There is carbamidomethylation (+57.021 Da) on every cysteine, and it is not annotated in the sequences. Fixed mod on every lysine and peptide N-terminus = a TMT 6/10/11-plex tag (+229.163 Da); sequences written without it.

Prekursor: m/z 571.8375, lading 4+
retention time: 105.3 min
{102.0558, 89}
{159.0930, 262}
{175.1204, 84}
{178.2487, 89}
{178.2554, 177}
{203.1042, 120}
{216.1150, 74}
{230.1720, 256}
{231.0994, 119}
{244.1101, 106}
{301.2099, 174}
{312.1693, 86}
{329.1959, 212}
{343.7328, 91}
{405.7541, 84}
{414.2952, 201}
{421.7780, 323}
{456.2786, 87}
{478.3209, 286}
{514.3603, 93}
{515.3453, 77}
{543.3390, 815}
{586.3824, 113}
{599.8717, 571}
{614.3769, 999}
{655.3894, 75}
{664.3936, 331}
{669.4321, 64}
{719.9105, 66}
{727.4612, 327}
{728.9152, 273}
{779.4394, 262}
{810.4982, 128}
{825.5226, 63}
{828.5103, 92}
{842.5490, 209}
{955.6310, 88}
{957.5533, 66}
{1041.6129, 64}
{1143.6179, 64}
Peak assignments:
mz,ion
175.12,y1
329.20,y3
343.73,y4++
842.55,y6
421.78,y6++
955.63,y7
478.32,y7++
599.87,y9++
664.39,y10++
728.92,y11++
779.44,y12++
301.21,b1
414.30,b2
543.34,b3
614.38,b4
727.46,b5
828.51,b6
957.55,b7
1143.62,b9
312.17,y3-NH3
669.43,y4-NH3
825.52,y6-NH3
655.39,y10-H2O++
719.91,y11-H2O++
810.50,b6-H2O
515.35,a3
586.38,a4
203.10,internal TE-CO
216.12,internal GW-CO
231.10,internal TE
244.11,internal GW
514.36,internal GVK
102.06,immonium E
159.09,immonium W
230.17,cleaved tag
Likeliest peptide: AIEALTEEGWLGVKPGR
Probability: 99%
Calculated monoisotopic mass: 2283.2993 Da
Precursor error: +9.5 ppm
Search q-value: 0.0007
Source protein: Uncharacterized protein (Dhaf_2990, B8FYU0)
Position in protein: 48-64
Observed mass: 2283.321 Da
Order not shown by the fragments: G12-V13, P15-G16

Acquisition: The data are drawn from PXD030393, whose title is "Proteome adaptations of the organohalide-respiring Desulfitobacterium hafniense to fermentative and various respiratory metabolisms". The sample was taken from Desulfitobacterium hafniense DCB-2. Recorded for this sample: strain: DCB-2; material: cells; extract: OFF-Gel peptide fraction; fraction: 03. The peptides come from proteins digested with trypsin. These are HCD spectra acquired on Orbitrap Fusion Lumos.